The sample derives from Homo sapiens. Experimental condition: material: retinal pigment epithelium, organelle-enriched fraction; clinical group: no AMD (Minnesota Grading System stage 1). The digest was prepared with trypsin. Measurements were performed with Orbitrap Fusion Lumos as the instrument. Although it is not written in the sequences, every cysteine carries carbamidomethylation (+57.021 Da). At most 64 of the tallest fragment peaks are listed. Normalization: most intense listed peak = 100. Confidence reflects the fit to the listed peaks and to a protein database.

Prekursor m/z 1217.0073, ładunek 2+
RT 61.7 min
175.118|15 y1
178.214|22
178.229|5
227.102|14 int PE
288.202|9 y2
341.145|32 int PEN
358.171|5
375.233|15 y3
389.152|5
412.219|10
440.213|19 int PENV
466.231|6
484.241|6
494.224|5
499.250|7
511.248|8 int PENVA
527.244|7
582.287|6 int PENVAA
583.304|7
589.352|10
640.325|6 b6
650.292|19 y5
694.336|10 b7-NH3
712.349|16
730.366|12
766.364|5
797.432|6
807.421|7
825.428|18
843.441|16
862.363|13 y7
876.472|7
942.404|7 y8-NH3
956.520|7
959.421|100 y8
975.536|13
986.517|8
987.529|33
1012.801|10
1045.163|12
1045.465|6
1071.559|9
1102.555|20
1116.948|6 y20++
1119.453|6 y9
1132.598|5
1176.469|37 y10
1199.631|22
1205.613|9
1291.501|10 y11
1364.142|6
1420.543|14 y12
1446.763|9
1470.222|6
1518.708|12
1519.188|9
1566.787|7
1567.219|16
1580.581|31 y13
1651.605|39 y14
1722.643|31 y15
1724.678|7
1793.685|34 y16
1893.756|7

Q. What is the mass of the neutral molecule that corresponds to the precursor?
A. Using (m/z − 1.00728) × 2, the mass is 2432.000 Da.

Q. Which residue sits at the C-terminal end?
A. Arginine [R].

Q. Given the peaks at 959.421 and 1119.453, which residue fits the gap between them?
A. They sit 160.032 apart, and that matches cysteine (C) with carbamidomethylation (residue mass 160.031).

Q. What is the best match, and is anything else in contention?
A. LSPENVAAACEDGCPPDCDSLR
Confidence: 99%

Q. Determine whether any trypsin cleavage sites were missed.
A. There are none.

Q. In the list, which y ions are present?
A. y1, y2, y3, y5, y7, y8, y9, y10, y11, y12, y13, y14, y15, y16 and y20.